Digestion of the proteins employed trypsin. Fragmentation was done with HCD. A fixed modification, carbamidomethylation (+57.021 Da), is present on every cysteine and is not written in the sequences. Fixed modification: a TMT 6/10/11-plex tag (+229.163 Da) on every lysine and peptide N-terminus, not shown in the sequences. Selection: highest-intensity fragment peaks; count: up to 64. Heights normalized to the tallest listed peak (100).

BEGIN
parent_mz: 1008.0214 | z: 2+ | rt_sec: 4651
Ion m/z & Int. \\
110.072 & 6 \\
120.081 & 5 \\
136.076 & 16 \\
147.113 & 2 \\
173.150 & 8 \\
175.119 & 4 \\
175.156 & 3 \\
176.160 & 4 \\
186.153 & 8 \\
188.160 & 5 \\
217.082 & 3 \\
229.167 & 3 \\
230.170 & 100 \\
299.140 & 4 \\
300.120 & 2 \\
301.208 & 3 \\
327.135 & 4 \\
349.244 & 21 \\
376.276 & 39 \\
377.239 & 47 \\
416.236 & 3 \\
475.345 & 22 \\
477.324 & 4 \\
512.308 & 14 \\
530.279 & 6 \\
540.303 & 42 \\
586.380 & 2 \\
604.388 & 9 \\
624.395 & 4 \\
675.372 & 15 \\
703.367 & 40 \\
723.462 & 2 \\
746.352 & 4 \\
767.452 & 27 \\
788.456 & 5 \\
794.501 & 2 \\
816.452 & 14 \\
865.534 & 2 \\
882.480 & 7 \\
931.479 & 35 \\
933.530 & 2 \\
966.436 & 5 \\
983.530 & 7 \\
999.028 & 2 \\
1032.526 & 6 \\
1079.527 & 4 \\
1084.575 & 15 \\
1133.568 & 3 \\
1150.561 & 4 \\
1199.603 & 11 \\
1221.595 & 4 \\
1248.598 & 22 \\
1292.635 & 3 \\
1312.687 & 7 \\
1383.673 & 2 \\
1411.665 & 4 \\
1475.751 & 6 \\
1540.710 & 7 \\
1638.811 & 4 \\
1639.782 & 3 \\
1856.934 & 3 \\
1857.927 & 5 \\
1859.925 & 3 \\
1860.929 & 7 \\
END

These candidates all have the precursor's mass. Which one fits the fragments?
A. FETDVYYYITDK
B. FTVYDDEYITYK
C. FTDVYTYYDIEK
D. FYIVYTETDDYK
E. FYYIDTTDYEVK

E - FYYIDTTDYEVK.

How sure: confident
Peak labels: immonium F = 120.081 | immonium Y = 136.076 | int. DT = 217.082 | cleaved tag = 230.170 | int. YY-CO = 299.140 | int. YY = 327.135 | a1 = 349.244 | y1 = 376.276 | b1 = 377.239 | y2 = 475.345 | a2 = 512.308 | b2 = 540.303 | y3-H2O = 586.380 | y3 = 604.388 | a3 = 675.372 | b3 = 703.367 | y4 = 767.452 | a4 = 788.456 | b4 = 816.452 | y5 = 882.480 | b5 = 931.479 | y6 = 983.530 | precursor-H2O++ = 999.028 | b6 = 1032.526 | y7 = 1084.575 | b7 = 1133.568 | y8 = 1199.603 | b8 = 1248.598 | y9 = 1312.687 | a9 = 1383.673 | b9 = 1411.665 | y10 = 1475.751 | b10 = 1540.710 | y11 = 1638.811 | b11 = 1639.782